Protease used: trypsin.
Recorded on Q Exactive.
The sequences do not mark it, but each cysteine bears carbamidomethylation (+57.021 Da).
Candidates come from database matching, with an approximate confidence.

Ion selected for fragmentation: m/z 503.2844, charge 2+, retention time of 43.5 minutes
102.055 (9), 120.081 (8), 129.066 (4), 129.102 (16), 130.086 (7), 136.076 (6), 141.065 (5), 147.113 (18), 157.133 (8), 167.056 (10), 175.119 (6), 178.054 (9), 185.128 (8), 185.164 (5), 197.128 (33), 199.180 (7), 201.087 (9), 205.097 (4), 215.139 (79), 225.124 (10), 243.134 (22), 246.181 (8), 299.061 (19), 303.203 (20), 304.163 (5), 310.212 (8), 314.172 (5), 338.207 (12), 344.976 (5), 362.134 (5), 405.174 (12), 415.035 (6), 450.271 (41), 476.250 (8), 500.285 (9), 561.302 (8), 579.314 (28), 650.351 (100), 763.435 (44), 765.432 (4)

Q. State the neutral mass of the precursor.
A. Result 1004.554 Da; calc: (m/z − 1.00728) × 2.

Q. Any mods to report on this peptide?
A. No modification to report.

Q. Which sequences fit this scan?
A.
1) ELIAEFGVK (confidence 0.99)

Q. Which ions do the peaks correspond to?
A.
  102.055 a_1
  120.081 imm F
  129.102 y_1-H2O
  130.086 y_1-NH3
  147.113 y_1
  157.133 internal IA-CO
  185.128 internal IA
  201.087 internal AE
  205.097 internal FG
  215.139 a_2
  225.124 b_2-H2O
  243.134 b_2
  246.181 y_2
  303.203 y_3
  304.163 internal FGV
  314.172 internal IAE
  338.207 b_3-H2O
  405.174 internal AEFG
  450.271 y_4
  561.302 y_5-H2O
  579.314 y_5
  650.351 y_6
  763.435 y_7

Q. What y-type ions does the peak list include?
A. y1, y2, y3, y4, y5, y6 and y7.

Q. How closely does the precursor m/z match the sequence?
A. The computed m/z is 503.2844; the error is therefore 0.0 ppm.